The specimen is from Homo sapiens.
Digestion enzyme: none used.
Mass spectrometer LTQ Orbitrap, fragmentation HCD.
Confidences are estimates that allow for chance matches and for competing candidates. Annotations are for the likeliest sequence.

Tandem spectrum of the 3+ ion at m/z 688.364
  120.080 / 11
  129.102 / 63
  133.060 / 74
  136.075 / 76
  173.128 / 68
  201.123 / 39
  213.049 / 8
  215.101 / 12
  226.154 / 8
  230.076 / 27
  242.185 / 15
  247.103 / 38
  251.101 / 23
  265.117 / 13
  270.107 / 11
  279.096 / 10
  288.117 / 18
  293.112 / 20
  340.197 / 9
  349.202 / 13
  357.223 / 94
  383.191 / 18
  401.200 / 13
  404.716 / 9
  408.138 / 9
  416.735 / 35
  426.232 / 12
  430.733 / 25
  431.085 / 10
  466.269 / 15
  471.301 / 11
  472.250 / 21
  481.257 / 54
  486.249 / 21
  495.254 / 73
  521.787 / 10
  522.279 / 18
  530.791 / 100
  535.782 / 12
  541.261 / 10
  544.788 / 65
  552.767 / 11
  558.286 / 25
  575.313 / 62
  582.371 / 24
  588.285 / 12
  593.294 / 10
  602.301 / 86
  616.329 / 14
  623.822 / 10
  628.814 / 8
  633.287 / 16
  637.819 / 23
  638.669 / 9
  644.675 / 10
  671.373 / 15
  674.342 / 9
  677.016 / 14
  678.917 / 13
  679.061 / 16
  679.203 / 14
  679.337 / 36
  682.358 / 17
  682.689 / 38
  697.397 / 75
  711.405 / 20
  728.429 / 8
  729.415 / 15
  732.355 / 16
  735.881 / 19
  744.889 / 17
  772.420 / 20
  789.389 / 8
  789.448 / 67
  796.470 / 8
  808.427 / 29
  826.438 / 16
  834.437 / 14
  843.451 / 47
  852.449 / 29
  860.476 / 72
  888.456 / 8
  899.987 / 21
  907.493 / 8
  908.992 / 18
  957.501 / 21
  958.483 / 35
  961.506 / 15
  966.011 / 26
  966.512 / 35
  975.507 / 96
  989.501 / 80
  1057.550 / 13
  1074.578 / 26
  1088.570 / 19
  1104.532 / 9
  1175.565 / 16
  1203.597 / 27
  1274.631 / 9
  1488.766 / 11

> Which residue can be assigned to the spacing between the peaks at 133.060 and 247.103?
Subtraction gives 114.043, which matches the residue mass of asparagine (N) (114.043).

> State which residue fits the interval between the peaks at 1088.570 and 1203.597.
The residue matching the gap of 115.027 is aspartate (D), residue mass 115.027.

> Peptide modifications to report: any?
No, nothing to report.

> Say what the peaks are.
133.060 → y1
136.075 → imm. Y
173.128 → a2
201.123 → b2
215.101 → int VD
226.154 → int PK
230.076 → y2-NH3
242.185 → int LK
247.103 → y2
251.101 → int DY-CO
265.117 → int YE-CO
270.107 → int DAT-H2O
279.096 → int DY
288.117 → int DAT
293.112 → int YE
340.197 → b3-NH3
349.202 → b6^2+
357.223 → b3
401.200 → int DATL
408.138 → int DYE
430.733 → b7^2+
486.249 → b8-H2O^2+
495.254 → b8^2+
535.782 → b9-H2O^2+
544.788 → b9^2+
558.286 → y5-NH3
575.313 → y5
582.371 → b5
593.294 → b10-H2O^2+
602.301 → b10^2+
628.814 → b11-H2O^2+
633.287 → int PKDYE
637.819 → b11^2+
671.373 → y6-NH3
679.337 → b12-H2O^2+
682.358 → parent-H2O^3+
682.689 → parent-NH3^3+
697.397 → b6
732.355 → y13-H2O^2+
735.881 → b13-H2O^2+
744.889 → b13^2+
772.420 → y7-NH3
789.448 → y7
852.449 → b15^2+
899.987 → b16-H2O^2+
908.992 → b16^2+
957.501 → y9-H2O
958.483 → y9-NH3
961.506 → a8
966.011 → b17^2+
966.512 → b17^2+ isotope
975.507 → y9
989.501 → b8
1057.550 → y10-NH3
1074.578 → y10
1088.570 → b9
1203.597 → b10
1274.631 → b11
1488.766 → b13

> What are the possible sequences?
SLRPKDYEVDATLKSLNN
Confidence: 99%
Runners-up: n/a

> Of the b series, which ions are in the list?
b2, b3, b5, b6, b7, b8, b9, b10, b11, b13, b15, b16 and b17.

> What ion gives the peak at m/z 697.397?
The ion observed at m/z 697.397 is b6. It represents the first 6 residues (SLRPKD), charge 1+.

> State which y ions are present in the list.
y1, y2, y5, y7, y9 and y10.